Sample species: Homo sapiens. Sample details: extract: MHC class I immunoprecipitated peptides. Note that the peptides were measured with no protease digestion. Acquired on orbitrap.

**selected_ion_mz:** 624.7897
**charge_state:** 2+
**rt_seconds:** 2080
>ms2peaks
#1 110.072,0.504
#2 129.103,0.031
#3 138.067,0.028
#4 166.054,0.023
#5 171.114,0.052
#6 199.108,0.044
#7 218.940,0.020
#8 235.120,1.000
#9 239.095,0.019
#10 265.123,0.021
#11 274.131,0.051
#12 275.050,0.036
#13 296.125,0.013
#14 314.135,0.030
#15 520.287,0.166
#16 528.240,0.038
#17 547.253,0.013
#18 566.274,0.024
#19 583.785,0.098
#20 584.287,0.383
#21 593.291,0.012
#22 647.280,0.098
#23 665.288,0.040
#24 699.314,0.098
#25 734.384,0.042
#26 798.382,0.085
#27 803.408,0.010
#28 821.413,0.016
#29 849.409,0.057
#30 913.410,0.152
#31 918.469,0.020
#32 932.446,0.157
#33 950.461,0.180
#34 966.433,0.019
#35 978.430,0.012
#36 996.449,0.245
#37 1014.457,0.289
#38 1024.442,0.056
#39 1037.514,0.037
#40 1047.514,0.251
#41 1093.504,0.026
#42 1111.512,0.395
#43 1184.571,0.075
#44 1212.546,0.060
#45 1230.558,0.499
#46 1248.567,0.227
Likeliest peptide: HPTDVDYRVM[+15.9949]
Match probability: 99%
Could also be: none found
Modified residues: oxidation on M10
Bond coverage: 8 of 9
Protein: Pescadillo homolog (PES1, O00541)
Species: Homo sapiens
Observed mass: 1247.565 Da
Order not shown by the fragments: Y7-R8
Assigned peaks: b2 at 235.120, imm. H at 110.072, y9 at 1111.512, y4 at 584.287, y8 at 1014.457, y9-CH4SO at 1047.514, y8-H2O at 996.449, prec at 1248.567, y8-CH4SO at 950.461, y4-CH4SO at 520.287, y7 at 913.410, y5 at 699.314, b6-H2O at 647.280, y6 at 798.382, y7-CH4SO at 849.409, PT-CO internal at 171.114, PT internal at 199.108, y6-CH4SO at 734.384, b6 at 665.288, PTD internal at 314.135, y9-H2O at 1093.504, y4-H2O at 566.274, y1 at 166.054, y2 at 265.123, PTD-H2O internal at 296.125, y9-H2O^2 at 547.253